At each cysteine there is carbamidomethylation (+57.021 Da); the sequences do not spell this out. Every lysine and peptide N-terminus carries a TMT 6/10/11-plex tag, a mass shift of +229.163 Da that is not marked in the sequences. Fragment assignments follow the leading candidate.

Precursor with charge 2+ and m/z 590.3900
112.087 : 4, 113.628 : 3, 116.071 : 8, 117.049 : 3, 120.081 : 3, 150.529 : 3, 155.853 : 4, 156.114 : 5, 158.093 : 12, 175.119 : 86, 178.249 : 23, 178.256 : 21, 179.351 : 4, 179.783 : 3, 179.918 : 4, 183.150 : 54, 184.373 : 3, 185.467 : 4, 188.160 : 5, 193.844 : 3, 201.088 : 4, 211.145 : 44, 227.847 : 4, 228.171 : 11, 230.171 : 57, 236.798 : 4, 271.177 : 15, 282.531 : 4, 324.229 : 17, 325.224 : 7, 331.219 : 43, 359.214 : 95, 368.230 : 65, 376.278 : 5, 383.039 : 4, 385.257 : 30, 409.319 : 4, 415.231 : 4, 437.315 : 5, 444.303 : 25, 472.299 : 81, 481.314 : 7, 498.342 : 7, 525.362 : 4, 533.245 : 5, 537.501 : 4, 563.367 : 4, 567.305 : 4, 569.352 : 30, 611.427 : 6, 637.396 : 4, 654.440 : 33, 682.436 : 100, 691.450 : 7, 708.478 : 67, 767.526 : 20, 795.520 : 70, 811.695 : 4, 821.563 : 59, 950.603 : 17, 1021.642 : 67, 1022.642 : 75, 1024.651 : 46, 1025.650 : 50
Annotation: 175.119 (y1 +R); 385.257 (y3 +PL); 498.342 (y4 +L); 611.427 (y5 +L); 708.478 (y6 +P); 821.563 (y7 +L); 359.214 (b1 +E); 472.299 (b2 +L); 569.352 (b3 +P); 682.436 (b4 +L); 795.520 (b5 +L); 158.093 (y1-NH3); 271.177 (y2-NH3); 368.230 (y3-NH3); 481.314 (y4-NH3); 691.450 (y6-NH3); 331.219 (a1); 444.303 (a2); 654.440 (a4); 767.526 (a5); 183.150 (internal LP-CO); 211.145 (internal LP); 324.229 (internal LPL); 437.315 (internal LPLL); 112.087 (immonium R-NH3); 230.171 (cleaved tag)
Rank 1: ELPLLPLR, very strong
PTMs: only the fixed ones
Error: +5.5 ppm
Explained intensity: 70%
Species: Desulfitobacterium hafniense
Neutral mass: 1178.765 Da

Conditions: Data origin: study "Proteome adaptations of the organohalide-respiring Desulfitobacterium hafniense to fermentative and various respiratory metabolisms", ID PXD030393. This sample is of Desulfitobacterium hafniense DCB-2 origin. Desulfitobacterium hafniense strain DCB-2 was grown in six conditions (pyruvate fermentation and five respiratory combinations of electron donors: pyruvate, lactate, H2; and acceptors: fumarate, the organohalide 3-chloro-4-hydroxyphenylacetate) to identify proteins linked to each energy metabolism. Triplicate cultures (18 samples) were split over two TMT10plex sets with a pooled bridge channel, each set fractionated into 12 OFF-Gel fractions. Recorded for this sample: strain: DCB-2; material: cells; extract: OFF-Gel peptide fraction; fraction: 03. The digest was prepared with trypsin. Tandem mass spectra were obtained on Orbitrap Fusion Lumos by means of HCD fragmentation.